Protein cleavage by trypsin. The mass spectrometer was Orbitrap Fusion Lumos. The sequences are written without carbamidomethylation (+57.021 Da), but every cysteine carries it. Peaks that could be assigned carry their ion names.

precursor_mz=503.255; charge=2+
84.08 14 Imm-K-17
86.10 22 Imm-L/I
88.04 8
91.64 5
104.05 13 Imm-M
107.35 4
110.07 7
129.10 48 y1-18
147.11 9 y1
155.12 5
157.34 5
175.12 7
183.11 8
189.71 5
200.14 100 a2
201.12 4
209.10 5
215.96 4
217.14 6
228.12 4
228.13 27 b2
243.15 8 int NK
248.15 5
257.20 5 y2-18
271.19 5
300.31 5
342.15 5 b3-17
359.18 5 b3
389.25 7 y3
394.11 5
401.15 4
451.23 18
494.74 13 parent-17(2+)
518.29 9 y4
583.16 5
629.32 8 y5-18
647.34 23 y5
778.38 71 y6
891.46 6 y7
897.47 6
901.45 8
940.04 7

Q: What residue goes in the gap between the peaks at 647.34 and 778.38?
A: Observed difference: 131.04. Matching residue: methionine (M). Residue mass: 131.04.

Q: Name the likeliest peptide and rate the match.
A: NLMEENKK (very high, 99%)

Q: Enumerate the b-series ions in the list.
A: b2 and b3.

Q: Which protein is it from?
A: AMP-binding enzyme (CTI18_09265, A0A0H5B7E6), residues 510 to 517 (other genes whose proteins hold it: 7).

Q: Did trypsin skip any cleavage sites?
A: 1 skipped, after K7.

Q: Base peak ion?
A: The peak at m/z 200.14 comes from a2, that is, the first 2 residues (NL), charge 1+, minus CO.